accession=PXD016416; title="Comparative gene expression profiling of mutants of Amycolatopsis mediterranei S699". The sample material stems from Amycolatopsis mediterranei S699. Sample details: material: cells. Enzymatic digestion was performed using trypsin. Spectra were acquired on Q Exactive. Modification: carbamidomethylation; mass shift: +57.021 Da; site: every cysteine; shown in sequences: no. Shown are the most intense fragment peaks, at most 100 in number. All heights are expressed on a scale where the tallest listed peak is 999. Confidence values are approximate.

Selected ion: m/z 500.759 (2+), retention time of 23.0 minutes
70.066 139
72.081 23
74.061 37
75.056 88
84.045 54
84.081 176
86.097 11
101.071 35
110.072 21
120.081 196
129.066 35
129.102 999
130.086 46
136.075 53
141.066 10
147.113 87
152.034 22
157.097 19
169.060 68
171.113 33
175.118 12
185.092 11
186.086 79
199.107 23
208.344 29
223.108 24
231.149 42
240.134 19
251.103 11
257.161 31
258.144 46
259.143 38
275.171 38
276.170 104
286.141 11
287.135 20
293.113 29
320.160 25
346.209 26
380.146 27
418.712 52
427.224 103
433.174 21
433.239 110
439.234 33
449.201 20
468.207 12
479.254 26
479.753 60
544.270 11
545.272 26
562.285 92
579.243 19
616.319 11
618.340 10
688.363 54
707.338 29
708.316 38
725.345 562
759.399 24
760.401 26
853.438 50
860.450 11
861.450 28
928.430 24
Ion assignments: {"y1 +K": 147.113, "y2 +Q": 275.171, "y3 +A": 346.209, "y4 +S": 433.239, "y5 +E": 562.285, "y6 +Y": 725.345, "y7 +K": 853.438, "y7++": 427.224, "b2 +FK": 276.170, "b3 +Y": 439.234, "y1-H2O": 129.102, "y1-NH3": 130.086, "y2-H2O": 257.161, "y2-NH3": 258.144, "y5-H2O": 544.270, "y6-H2O": 707.338, "y6-NH3": 708.316, "y7-NH3++": 418.712, "b2-NH3": 259.143, "int SAQ": 287.135, "int YE": 293.113, "int YES": 380.146, "imm E-H2O": 84.045, "imm K-NH3": 84.081, "imm Q": 101.071, "imm F": 120.081, "imm Y": 136.075}
Assignment: FKYESAQK
Reliability: 99%
Calculated monoisotopic mass: 999.5025 Da
Share of listed intensity explained: 73%
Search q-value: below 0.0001
Precursor neutral mass: 999.503 Da